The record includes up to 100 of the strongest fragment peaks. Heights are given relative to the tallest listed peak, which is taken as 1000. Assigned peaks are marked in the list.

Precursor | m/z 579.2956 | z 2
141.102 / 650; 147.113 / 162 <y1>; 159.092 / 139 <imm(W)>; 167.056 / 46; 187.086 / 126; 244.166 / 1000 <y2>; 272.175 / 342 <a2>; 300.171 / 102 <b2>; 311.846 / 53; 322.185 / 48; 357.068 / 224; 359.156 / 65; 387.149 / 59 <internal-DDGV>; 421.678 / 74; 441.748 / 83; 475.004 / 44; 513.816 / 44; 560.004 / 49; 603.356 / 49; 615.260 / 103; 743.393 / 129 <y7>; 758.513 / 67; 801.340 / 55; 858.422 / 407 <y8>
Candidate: LWDDGVIDPK - 0.90
Mods: none | Elemental formula: C53H80N12O17 | Precursor mass error: +0.2 ppm | Observed mass: 1156.577 Da | Residues whose order the peaks leave open: L1-W2, D4-D8

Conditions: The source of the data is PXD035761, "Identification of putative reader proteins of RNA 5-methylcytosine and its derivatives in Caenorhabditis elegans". The sample is from Caenorhabditis elegans. Digestion protease: trypsin. Which instrument? Q Exactive. The software merged each recognised isotope cluster into one peak at charge 1.